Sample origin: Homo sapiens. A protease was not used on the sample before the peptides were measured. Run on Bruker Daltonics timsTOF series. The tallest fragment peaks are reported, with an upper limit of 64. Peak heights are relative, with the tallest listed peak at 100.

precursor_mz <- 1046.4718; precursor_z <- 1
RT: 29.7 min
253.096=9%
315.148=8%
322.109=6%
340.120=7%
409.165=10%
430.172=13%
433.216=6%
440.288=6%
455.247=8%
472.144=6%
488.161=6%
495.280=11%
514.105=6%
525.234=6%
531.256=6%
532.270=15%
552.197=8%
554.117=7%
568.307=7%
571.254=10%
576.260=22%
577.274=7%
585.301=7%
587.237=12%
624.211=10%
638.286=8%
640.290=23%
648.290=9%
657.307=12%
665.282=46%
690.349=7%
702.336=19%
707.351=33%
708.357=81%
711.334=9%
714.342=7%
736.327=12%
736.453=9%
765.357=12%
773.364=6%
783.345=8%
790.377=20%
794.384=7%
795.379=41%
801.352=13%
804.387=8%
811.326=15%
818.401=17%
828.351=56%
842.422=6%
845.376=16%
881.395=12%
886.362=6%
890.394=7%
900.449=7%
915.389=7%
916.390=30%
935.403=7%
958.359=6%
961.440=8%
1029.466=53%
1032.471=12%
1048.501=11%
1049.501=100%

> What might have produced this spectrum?
DHSPDLYSL
Certainty: high, 99%

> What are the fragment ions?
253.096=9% b2
315.148=8% unassigned
322.109=6% unassigned
340.120=7% b3
409.165=10% unassigned
430.172=13% unassigned
433.216=6% unassigned
440.288=6% unassigned
455.247=8% unassigned
472.144=6% unassigned
488.161=6% unassigned
495.280=11% y4
514.105=6% unassigned
525.234=6% unassigned
531.256=6% unassigned
532.270=15% unassigned
552.197=8% b5
554.117=7% unassigned
568.307=7% unassigned
571.254=10% unassigned
576.260=22% PDLYS internal
577.274=7% unassigned
585.301=7% unassigned
587.237=12% unassigned
624.211=10% unassigned
638.286=8% unassigned
640.290=23% unassigned
648.290=9% unassigned
657.307=12% unassigned
665.282=46% b6
690.349=7% unassigned
702.336=19% unassigned
707.351=33% y6
708.357=81% unassigned
711.334=9% unassigned
714.342=7% unassigned
736.327=12% unassigned
736.453=9% unassigned
765.357=12% unassigned
773.364=6% unassigned
783.345=8% unassigned
790.377=20% unassigned
794.384=7% y7
795.379=41% unassigned
801.352=13% unassigned
804.387=8% unassigned
811.326=15% unassigned
818.401=17% unassigned
828.351=56% b7
842.422=6% unassigned
845.376=16% unassigned
881.395=12% unassigned
886.362=6% unassigned
890.394=7% unassigned
900.449=7% unassigned
915.389=7% b8
916.390=30% unassigned
935.403=7% unassigned
958.359=6% unassigned
961.440=8% unassigned
1029.466=53% parent-NH3
1032.471=12% unassigned
1048.501=11% unassigned
1049.501=100% unassigned